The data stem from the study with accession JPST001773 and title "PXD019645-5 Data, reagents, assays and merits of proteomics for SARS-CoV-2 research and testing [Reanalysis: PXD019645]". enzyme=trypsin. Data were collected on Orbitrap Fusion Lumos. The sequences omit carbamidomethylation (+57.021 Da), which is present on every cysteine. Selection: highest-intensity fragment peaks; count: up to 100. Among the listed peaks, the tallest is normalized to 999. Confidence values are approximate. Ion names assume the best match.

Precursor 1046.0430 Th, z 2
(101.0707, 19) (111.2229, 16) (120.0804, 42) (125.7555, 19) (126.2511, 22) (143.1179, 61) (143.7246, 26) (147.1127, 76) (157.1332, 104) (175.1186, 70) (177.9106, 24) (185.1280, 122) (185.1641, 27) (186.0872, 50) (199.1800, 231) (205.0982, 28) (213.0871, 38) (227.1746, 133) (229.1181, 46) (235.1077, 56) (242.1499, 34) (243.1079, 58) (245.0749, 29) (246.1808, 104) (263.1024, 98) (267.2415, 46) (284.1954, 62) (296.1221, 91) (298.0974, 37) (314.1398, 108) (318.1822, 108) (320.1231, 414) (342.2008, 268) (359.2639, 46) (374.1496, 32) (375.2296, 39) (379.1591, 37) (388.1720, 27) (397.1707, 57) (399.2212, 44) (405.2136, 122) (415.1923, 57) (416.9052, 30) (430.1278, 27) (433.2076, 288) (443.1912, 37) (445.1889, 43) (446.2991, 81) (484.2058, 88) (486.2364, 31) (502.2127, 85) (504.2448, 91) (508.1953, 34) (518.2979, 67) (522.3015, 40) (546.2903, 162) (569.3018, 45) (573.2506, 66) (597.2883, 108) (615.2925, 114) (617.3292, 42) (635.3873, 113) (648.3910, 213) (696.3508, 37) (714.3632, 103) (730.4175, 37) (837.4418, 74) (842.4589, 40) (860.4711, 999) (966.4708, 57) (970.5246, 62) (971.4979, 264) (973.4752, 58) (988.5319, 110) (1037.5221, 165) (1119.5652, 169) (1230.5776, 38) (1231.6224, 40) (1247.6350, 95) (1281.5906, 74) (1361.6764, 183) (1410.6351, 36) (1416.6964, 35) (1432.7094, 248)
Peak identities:
147.1127 → y1 +K
246.1808 → y2 +V
359.2639 → y3 +I
446.2991 → y4 +S
648.3910 → y6 +TT
860.4711 → y8 +PD
988.5319 → y9 +Q
1119.5652 → y10 +M
1247.6350 → y11 +Q
1361.6764 → y12 +N
1432.7094 → y13 +A
227.1746 → b2 +LI
342.2008 → b3 +D
546.2903 → b5 +FG
730.4175 → b7 +IA
1231.6224 → b11
842.4589 → y8-18
970.5246 → y9-18
971.4979 → y9-17
199.1800 → a2
518.2979 → a5
1037.5221 → prec-17^2
157.1332 → int IA-28
185.1280 → int IA
186.0872 → int AN
205.0982 → int FG
213.0871 → int PD
229.1181 → int ID
235.1077 → int DF-28
242.1499 → int GIA
243.1079 → int NQ
263.1024 → int DF
318.1822 → int FGI
320.1231 → int DFG
374.1496 → int NQM
433.2076 → int IDFG
445.1889 → int ANQM
502.2127 → int PDTTS
101.0707 → imm(Q)
120.0804 → imm(F)
Match: LIDFGIANQMQPDTTSIVK, 0.99
Modifications: none | Chemical formula: C92H151N23O30S | Explained intensity: 69% | Bonds covered: 14 of 18 | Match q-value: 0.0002 | Measured neutral mass: 2090.071 Da | Order taken from the database: F4-G5, P12-D13